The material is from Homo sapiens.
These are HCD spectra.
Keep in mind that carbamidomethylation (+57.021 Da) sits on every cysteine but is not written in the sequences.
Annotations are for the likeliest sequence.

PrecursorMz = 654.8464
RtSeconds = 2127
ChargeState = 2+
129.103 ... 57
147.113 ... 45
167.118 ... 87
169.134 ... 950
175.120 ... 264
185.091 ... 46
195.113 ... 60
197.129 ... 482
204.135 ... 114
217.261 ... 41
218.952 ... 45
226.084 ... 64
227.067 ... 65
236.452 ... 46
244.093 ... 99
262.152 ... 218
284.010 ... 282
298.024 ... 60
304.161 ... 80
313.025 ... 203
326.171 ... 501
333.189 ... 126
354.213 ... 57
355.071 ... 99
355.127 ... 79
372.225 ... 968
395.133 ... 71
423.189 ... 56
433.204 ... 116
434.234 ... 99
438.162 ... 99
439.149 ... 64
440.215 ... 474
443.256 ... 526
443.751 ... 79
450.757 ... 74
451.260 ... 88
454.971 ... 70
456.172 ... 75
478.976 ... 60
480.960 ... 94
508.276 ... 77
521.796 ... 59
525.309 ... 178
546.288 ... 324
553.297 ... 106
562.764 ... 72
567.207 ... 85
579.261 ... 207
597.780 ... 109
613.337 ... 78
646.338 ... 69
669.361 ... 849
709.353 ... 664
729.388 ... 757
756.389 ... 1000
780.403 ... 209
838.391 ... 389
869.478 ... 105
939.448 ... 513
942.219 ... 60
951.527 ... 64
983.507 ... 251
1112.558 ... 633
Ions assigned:
m/z 147.113: y1 +K
m/z 204.135: y2 +G
m/z 372.225: y4 +PA
m/z 443.256: y5 +A
m/z 669.361: y7 +PE
m/z 756.389: y8 +S
m/z 869.478: y9 +I
m/z 983.507: y10 +N
m/z 1112.558: y11 +E
m/z 197.129: b2 +PV
m/z 326.171: b3 +E
m/z 440.215: b4 +N
m/z 553.297: b5 +I
m/z 129.103: y1-18
m/z 354.213: y4-18
m/z 423.189: b4-17
m/z 169.134: a2
m/z 646.338: prec-17^2+
m/z 185.091: internal SP
m/z 226.084: internal EN-18
m/z 244.093: internal EN
Best hit: PVENISPEAPAGK
Estimated probability: 99%
PTMs: none; Formula: C57H93N15O20; Calculated mass: 1307.6721 Da; Precursor error: +4.7 ppm; Intensity explained: 53%; Protein's organism: Homo sapiens